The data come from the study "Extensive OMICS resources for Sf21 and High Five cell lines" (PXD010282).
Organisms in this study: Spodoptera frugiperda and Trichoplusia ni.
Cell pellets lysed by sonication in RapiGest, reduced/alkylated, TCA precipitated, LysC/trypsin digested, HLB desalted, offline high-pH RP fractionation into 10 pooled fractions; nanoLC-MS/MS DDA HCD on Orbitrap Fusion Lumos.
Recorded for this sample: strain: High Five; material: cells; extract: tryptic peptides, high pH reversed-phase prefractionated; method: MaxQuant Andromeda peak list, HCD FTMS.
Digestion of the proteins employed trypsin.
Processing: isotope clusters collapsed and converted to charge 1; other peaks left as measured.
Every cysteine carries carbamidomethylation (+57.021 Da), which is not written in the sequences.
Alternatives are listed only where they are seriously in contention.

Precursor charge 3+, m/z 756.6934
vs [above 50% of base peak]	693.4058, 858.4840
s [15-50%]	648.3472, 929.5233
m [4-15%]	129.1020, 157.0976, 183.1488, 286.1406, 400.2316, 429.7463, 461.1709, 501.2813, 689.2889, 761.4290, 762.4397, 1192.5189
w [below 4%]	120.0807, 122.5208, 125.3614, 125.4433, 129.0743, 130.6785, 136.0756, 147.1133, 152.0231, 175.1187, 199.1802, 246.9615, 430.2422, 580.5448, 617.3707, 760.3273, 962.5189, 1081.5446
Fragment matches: 175.1187 -> y1 | 400.2316 -> y3 | 501.2813 -> y4 | 648.3472 -> y5 | 761.4290 -> y6 | 858.4840 -> y7 | 429.7463 -> y7 2+ | 929.5233 -> y8 | 157.0976 -> b2 | 286.1406 -> b3 | 1192.5189 -> b11 | 129.1020 -> a2 | 461.1709 -> internal PM[+15.9949]TD | 120.0807 -> imm. F
Call: GVEFPM[+15.9949]TDLDAM[+15.9949]APIFTPQR
Probability correct: 0.99
Other contenders: nothing close
Chemical formula: C100H154N24O32S2; Theoretical neutral mass: 2267.0602 Da; Mass error: -0.8 ppm; Matched intensity: 65%; Bonds covered: 10 of 19; Residues the ladder does not order: G1-V2, F4-A11, P18-Q19